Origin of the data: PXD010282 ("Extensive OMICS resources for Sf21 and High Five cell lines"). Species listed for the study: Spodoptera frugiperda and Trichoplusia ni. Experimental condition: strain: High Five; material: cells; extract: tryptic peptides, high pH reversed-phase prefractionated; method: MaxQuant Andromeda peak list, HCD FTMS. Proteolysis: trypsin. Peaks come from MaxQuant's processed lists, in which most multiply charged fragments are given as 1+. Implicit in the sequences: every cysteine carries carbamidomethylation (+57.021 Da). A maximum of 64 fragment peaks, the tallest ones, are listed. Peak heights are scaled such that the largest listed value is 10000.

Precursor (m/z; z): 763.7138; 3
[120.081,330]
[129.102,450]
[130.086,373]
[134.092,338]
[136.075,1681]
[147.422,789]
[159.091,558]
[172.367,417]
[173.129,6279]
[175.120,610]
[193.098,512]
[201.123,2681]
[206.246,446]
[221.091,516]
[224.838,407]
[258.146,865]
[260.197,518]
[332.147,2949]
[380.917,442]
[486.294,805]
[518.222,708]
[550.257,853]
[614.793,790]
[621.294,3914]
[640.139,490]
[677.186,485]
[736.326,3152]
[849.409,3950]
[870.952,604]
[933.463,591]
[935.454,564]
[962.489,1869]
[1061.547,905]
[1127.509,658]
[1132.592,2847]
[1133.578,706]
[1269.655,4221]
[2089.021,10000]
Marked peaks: y20 2089.021, a2 173.129, y13 1269.655, y9 849.409, y7 621.294, y8 736.326, y12 1132.592, b2 201.123, y10 962.489, imm. Y 136.075, y11 1061.547, b3 258.146, b5 550.257, b11++ 614.793, y1 175.120, b18-H2O++ 933.463, int. GY 221.091, int. GY-CO 193.098, imm. F 120.081
Likeliest peptide: SLGYESVFHHAVIIDAGSSGSR
P(correct): 99%
PTMs: none | Formula: C100H153N29O33 | Calculated monoisotopic mass: 2288.1186 Da | Error: +0.4 ppm | Backbone bonds with an ion: 11 of 21 | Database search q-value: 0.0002